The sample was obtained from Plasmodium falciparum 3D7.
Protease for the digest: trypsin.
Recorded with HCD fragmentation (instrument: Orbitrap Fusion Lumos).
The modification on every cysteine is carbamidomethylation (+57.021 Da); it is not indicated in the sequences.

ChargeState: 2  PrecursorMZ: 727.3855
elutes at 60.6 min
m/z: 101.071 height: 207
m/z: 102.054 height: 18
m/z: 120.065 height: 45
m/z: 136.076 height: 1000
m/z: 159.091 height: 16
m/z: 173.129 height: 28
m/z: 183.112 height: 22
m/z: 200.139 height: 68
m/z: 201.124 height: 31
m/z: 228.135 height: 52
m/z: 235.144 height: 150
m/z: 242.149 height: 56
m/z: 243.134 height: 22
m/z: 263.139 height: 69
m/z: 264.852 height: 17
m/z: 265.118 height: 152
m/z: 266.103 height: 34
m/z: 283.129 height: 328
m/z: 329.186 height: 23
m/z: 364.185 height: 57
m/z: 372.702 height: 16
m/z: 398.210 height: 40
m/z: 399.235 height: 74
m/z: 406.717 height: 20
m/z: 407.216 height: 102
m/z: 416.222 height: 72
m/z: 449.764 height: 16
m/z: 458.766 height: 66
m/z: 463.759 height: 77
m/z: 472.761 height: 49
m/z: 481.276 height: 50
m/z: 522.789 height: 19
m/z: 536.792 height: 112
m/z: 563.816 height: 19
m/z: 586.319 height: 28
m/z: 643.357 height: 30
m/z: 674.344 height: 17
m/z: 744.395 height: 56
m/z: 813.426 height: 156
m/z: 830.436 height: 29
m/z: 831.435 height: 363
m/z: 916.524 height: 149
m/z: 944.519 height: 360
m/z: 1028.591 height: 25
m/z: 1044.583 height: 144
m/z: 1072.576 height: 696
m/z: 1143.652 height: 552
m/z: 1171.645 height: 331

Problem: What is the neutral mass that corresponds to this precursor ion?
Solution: Taking the proton mass 1.00728 off the m/z and then multiplying by 2 gives 1452.756 Da.

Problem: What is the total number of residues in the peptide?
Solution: Number of residues: 12.

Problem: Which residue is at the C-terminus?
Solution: Threonine (T).

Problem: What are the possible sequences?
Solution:
- LERPFTSIQVYT - high, 99%

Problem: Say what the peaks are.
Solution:
m/z 120.065: y1+
m/z 283.129: y2+
m/z 243.134: b2+
m/z 399.235: b3+
m/z 643.357: b5+
m/z 744.395: b6+
m/z 372.702: b6++
m/z 831.435: b7+
m/z 416.222: b7++
m/z 944.519: b8+
m/z 472.761: b8++
m/z 1072.576: b9+
m/z 536.792: b9++
m/z 1171.645: b10+
m/z 586.319: b10++
m/z 102.054: y1-H2O+
m/z 265.118: y2-H2O+
m/z 364.185: y3-H2O+
m/z 813.426: b7-H2O+
m/z 407.216: b7-H2O++
m/z 463.759: b8-H2O++
m/z 916.524: a8+
m/z 1044.583: a9+
m/z 1143.652: a10+
m/z 173.129: int. SI-CO
m/z 183.112: int. SI-H2O
m/z 200.139: int. QV-CO
m/z 201.124: int. SI
m/z 228.135: int. QV
m/z 235.144: int. VY-CO
m/z 242.149: int. IQ
m/z 263.139: int. VY
m/z 101.071: imm. Q
m/z 136.076: imm. Y